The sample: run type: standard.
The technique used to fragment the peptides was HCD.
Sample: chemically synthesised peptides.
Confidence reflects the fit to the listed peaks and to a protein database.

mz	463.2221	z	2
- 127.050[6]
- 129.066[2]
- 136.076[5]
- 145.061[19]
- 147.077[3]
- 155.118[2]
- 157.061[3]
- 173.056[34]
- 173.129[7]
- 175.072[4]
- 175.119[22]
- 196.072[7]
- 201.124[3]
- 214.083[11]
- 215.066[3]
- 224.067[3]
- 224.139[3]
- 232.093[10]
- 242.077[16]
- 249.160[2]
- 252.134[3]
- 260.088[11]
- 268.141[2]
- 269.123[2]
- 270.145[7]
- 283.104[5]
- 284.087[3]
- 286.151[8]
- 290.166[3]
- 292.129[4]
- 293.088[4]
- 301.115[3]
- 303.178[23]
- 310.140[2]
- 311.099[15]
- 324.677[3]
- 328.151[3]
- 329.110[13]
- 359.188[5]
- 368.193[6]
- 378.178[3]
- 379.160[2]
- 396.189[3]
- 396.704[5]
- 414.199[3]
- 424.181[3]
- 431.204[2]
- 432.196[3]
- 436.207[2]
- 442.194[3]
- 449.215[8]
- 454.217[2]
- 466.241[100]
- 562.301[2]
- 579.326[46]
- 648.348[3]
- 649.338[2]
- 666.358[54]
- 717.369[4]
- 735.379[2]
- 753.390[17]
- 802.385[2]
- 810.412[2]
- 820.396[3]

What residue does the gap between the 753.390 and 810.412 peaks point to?
Peak-to-peak difference 57.022; matches glycine (G), residue mass 57.021.

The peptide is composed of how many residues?
The peptide is 8 residues long.

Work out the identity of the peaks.
175.119 -> y1, 303.178 -> y2, 466.241 -> y3, 579.326 -> y4, 290.166 -> y4++, 666.358 -> y5, 753.390 -> y6, 810.412 -> y7, 173.056 -> b2, 260.088 -> b3, 286.151 -> y2-NH3, 449.215 -> y3-NH3, 562.301 -> y4-NH3, 648.348 -> y5-H2O, 324.677 -> y5-H2O++, 735.379 -> y6-H2O, 368.193 -> y6-H2O++, 396.704 -> y7-H2O++, 242.077 -> b3-H2O, 329.110 -> b4-H2O, 442.194 -> b5-H2O, 145.061 -> a2, 232.093 -> a3, 454.217 -> prec-H2O++, 147.077 -> internal SS-CO, 157.061 -> internal SS-H2O, 173.129 -> internal SL-CO, 175.072 -> internal SS, 201.124 -> internal SL, 292.129 -> internal YQ, 136.076 -> immonium Y

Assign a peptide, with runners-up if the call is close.
1. DGSSLYQR (confident, 99%)

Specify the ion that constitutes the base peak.
The peak at m/z 466.241 is assigned to y3, which represents the last 3 residues (YQR), charge 1+.

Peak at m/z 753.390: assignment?
The peak at m/z 753.390 is y6: the last 6 residues (SSLYQR), charge 1+.

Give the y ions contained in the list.
y1, y2, y3, y4, y5, y6 and y7.